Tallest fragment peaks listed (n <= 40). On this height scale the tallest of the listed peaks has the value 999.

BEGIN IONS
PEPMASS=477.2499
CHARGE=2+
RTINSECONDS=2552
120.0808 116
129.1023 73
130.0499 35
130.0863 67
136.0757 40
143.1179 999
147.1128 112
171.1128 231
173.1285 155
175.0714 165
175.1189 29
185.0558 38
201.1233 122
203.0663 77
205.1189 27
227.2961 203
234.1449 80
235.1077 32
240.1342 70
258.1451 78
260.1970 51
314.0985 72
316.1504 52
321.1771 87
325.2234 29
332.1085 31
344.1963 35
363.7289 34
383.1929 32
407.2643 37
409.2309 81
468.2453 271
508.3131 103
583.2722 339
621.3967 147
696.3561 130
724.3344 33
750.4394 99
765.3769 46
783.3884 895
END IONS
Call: GLSLDFSSK, probability 99%
Modifications: none
Molecular formula: C42H68N10O15
Theoretical neutral mass: 952.4866 Da
Error: -1.4 ppm
Bond coverage: 7 of 8
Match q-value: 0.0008
Source protein: Apolipoprotein B-100 (APOB, P04114)
Location: 1761-1769
Specificity: one end was not made by the enzyme
Order not fixed by the main ion series: G1-L2
Annotated peaks: 120.0808: immonium F, 129.1023: y1-H2O, 130.0863: y1-NH3, 143.1179: a2, 147.1128: y1, 171.1128: b2, 173.1285: internal LS-CO, 175.0714: internal SS, 201.1233: internal LS, 234.1449: y2, 235.1077: internal FS, 240.1342: b3-H2O, 258.1451: b3, 316.1504: internal SLD, 321.1771: y3, 383.1929: y7-H2O^2, 468.2453: y4, 583.2722: y5, 696.3561: y6, 765.3769: y7-H2O, 783.3884: y7

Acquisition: Material from Homo sapiens was analysed. The enzyme used for digestion was trypsin. MS instrument: Orbitrap Exploris 480 | fragmentation: HCD.